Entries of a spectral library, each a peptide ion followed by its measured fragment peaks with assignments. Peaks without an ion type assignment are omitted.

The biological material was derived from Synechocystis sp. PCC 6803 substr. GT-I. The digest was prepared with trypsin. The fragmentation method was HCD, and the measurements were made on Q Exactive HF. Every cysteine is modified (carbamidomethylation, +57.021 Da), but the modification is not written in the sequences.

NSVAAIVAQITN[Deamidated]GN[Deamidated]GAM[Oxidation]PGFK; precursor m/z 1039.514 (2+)
pic 202.082 / 192 b2
pic 283.140 / 197 b3-H2O
pic 294.181 / 185 y2
pic 301.150 / 394 b3
pic 372.188 / 310 b4
pic 425.215 / 493 b5-H2O
pic 426.194 / 185 b5-NH3
pic 443.225 / 800 b5
pic 448.255 / 978 y4
pic 528.315 / 167 a6
pic 538.299 / 314 b6-H2O
pic 539.280 / 171 b6-NH3
pic 556.309 / 627 b6
pic 655.379 / 260 b7
pic 659.352 / 245 y7-CH4SO
pic 709.389 / 189 b8-NH3
pic 723.348 / 539 y7
pic 831.399 / 254 y9-CH4SO
pic 838.376 / 202 y8
pic 895.398 / 759 y9
pic 946.429 / 247 y10-CH4SO
pic 1010.426 / 496 y10
pic 1047.474 / 403 y11-CH4SO
pic 1111.473 / 999 y11
pic 1160.560 / 173 y12-CH4SO
pic 1224.557 / 418 y12
pic 1335.589 / 202 y13-NH3
pic 1352.613 / 225 y13
pic 1359.656 / 274 y14-CH4SO
pic 1423.642 / 609 y14
pic 1458.723 / 250 y15-CH4SO
pic 1522.720 / 528 y15
Confidence: confident

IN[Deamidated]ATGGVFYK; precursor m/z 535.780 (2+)
pic 84.081 / 85 immonium K-NH3
pic 86.097 / 999 immonium L/I
pic 120.081 / 80 immonium F
pic 129.102 / 145 y1-H2O
pic 130.086 / 84 y1-NH3
pic 136.076 / 35 immonium Y
pic 147.113 / 137 y1
pic 159.076 / 33 int TG
pic 229.118 / 122 b2
pic 310.176 / 56 y2
pic 315.166 / 23 int TGGV
pic 457.243 / 73 y3
pic 470.232 / 20 y9-H2O 2+
pic 613.336 / 24 y5
pic 670.356 / 79 y6
pic 771.404 / 132 y7
pic 842.441 / 49 y8
pic 939.459 / 28 y9-H2O
pic 957.468 / 242 y9
Confidence: confident